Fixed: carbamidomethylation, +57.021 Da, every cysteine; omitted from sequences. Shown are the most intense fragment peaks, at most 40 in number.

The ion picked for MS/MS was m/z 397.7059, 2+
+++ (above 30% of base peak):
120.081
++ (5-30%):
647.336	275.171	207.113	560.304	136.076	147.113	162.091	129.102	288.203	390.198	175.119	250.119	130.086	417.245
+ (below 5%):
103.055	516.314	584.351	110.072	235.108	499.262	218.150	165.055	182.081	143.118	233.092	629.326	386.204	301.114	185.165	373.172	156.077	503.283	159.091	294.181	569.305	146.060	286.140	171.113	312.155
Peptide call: FSGLDGAK
Posterior probability: 99%
Chemical formula: C35H55N9O12
Mass error: +0.3 ppm
Bonds covered: 7 of 7
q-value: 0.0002
Taxon: Homo sapiens
Precursor neutral mass: 793.397 Da
Order not fixed by the main ion series: none
Fragment matches: y1 = 147.113; y2 = 218.150; y3 = 275.171; y4 = 390.198; y5 = 503.283; y6 = 560.304; y7 = 647.336; b2 = 235.108; y1-H2O = 129.102; y1-NH3 = 130.086; y4-NH3 = 373.172; y7-H2O = 629.326; a2 = 207.113; internal GL-CO = 143.118; internal GL = 171.113; internal GLD = 286.140; imm F = 120.081

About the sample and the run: Sample from Homo sapiens. Recorded for this sample: material: brain microvessels; extract: tryptic peptides (FASP). Digestion: trypsin. The fragmentation method was HCD, and the measurements were made on Q Exactive HF.